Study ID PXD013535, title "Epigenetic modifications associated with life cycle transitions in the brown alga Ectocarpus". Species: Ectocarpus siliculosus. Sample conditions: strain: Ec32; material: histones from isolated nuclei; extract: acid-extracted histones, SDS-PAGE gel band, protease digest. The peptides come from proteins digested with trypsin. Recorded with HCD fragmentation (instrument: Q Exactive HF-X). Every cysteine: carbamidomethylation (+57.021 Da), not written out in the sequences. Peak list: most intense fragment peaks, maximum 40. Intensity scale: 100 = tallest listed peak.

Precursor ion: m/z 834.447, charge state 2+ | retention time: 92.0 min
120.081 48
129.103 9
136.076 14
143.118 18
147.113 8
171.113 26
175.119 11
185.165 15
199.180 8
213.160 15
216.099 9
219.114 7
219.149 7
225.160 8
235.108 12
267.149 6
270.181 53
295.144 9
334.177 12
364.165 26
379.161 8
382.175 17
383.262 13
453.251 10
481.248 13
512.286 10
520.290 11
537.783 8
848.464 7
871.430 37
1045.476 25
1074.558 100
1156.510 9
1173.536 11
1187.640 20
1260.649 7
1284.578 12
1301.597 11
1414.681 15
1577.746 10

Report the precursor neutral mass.
1666.879 Da, calculated as (m/z − 1.00728) × 2.

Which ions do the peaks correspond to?
F immonium 120.081; y1 175.119; int(VL-CO) 185.165; int(VL) 213.160; b2 235.108; int(SFV) 334.177; b3-H2O 364.165; b3 382.175; a4 453.251; b4 481.248; y4 520.290; y9++ 537.783; y7 848.464; y9 1074.558; y10 1187.640

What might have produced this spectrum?
FSFVLPENLTPTFR - firm, 99%

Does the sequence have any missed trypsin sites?
No.

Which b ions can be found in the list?
b2, b3 and b4.

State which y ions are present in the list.
y1, y4, y7, y9 and y10.